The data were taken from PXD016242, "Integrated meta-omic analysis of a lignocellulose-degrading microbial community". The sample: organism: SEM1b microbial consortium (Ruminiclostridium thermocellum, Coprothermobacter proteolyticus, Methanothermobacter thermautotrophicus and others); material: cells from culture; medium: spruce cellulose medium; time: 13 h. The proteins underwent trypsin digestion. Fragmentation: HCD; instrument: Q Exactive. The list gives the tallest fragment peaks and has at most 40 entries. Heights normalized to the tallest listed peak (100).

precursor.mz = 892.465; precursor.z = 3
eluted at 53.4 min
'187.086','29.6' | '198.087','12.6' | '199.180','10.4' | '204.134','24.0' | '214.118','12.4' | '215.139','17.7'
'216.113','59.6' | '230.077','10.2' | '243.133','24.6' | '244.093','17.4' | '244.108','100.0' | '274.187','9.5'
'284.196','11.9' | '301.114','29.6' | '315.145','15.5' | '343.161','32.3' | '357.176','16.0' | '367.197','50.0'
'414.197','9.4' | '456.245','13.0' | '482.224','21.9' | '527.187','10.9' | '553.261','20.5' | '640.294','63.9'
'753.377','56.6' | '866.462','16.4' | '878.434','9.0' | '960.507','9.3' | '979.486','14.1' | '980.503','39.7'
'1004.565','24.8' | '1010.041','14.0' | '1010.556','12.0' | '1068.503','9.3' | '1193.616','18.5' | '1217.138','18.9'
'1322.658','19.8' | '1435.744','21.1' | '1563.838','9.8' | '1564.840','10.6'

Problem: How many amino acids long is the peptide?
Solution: It has 24 residues.

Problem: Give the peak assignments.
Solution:
  204.134 y2 +GK
  367.197 y3 +Y
  482.224 y4 +D
  553.261 y5 +A
  640.294 y6 +S
  753.377 y7 +I
  866.462 y8 +I
  980.503 y9 +N
  1193.616 y11 +NV
  1322.658 y12 +E
  1435.744 y13 +L
  1563.838 y14 +K
  960.507 y17^2 +NEL
  1010.041 y18^2 +V
  244.108 b2 +GW
  315.145 b3 +A
  527.187 b5-17
  216.113 a2
  214.118 internal-VN
  215.139 internal-EL-28
  230.077 internal-ND
  243.133 internal-EL
  244.093 internal-NE
  301.114 internal-AND
  343.161 internal-NDI
  357.176 internal-NEL
  414.197 internal-ANDI
  456.245 internal-IVNE
  1564.840 y14 13C

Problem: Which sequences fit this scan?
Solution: GWANDIVNELKLENVNIISADYGK (prob. 99%)

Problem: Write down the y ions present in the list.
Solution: y2, y3, y4, y5, y6, y7, y8, y9, y11, y12, y13, y14, y17 and y18.

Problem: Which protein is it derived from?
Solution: phosphoserine transaminase (Cthe_0295, A3DC54, Acetivibrio thermocellus), residues 100 to 123.